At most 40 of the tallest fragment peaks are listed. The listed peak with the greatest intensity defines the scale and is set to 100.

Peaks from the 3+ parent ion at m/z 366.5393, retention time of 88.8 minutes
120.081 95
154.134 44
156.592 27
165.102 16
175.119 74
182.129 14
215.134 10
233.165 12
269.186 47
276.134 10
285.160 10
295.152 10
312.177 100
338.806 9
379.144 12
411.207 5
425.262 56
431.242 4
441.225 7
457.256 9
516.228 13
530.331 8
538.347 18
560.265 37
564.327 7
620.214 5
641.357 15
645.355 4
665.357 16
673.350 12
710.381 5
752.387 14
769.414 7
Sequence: FQHFLLHR
Confidence in the match: firm, 99%
Mods: none
Elemental formula: C53H76N16O10
Mass error: +2.8 ppm
Share of listed intensity explained: 61%
Cleavages seen: 5 of 7
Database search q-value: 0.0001
From protein: Killer cell immunoglobulin-like receptor 2DL3 (KIR2DL3, P43628)
Precursor neutral mass: 1096.596 Da
Ions assigned: 312.18: y2 | 120.08: imm F | 175.12: y1 | 425.26: y3 | 560.27: b4 | 156.59: y2++ | 538.35: y4 | 673.35: b5 | 276.13: b2 | 295.15: y2-NH3 | 645.36: a5

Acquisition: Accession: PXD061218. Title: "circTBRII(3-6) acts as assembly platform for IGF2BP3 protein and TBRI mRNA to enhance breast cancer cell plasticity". Organism of origin: Homo sapiens. Conditions of this sample: strain: MDA-MB-231; material: cell lysate; extract: RNA pull-down with biotinylated antisense probe, on-bead tryptic digest. Protein cleavage by trypsin. Mass spectrometer: Orbitrap Exploris 480. Fragmentation method: HCD.